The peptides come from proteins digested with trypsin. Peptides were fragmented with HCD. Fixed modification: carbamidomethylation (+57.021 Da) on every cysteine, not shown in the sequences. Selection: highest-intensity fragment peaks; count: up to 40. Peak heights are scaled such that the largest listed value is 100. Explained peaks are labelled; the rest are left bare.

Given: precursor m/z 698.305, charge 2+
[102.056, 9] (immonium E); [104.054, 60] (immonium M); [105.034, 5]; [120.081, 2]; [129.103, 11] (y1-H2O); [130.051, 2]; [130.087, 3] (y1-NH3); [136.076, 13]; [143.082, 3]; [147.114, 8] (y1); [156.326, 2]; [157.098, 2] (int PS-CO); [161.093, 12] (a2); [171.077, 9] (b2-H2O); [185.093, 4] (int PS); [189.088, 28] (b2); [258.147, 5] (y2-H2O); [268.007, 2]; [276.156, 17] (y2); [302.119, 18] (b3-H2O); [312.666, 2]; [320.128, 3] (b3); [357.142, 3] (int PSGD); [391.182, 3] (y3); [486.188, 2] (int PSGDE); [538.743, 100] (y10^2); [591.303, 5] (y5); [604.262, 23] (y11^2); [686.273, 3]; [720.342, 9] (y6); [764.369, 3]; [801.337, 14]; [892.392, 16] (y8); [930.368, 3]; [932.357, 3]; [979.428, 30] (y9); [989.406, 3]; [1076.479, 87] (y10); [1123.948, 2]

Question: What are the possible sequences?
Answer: TSMPSGDESIDEK (confidence 0.99)

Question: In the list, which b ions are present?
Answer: b2 and b3.